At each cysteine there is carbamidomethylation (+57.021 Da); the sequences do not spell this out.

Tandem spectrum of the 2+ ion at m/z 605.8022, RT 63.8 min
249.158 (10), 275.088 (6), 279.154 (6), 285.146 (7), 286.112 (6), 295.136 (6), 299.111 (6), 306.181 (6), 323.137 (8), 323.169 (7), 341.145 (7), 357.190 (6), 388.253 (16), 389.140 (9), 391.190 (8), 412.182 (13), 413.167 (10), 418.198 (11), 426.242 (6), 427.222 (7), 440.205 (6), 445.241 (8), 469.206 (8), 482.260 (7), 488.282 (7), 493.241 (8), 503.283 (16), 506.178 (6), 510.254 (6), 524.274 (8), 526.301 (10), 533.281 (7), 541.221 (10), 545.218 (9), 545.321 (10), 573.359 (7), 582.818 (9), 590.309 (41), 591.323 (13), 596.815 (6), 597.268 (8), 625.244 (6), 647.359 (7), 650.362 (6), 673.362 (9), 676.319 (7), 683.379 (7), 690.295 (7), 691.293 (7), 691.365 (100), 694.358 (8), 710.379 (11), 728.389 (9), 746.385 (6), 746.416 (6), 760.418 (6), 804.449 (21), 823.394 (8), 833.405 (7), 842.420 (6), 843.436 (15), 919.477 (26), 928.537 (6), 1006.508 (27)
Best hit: GFSDLTSDAGLK
P(correct): 99%
Modifications: none; Formula: C52H83N13O20; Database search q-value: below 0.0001; Protein match: Elongation factor 1-beta (tef5, O74173); Residues whose order the peaks leave open: G1-F2, T6-S7, A9-K12
Annotation: 388.253 y4, 503.283 y5, 691.365 y7, 804.449 y8, 919.477 y9, 1006.508 y10

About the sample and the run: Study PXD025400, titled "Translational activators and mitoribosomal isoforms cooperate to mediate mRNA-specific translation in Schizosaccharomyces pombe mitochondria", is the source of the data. Biological source: Schizosaccharomyces pombe 927. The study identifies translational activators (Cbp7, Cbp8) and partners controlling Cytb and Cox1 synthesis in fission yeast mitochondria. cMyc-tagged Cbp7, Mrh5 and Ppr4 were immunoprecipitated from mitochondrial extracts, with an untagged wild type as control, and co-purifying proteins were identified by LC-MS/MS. Enzymatic digestion was performed using trypsin. Which instrument? timsTOF Pro.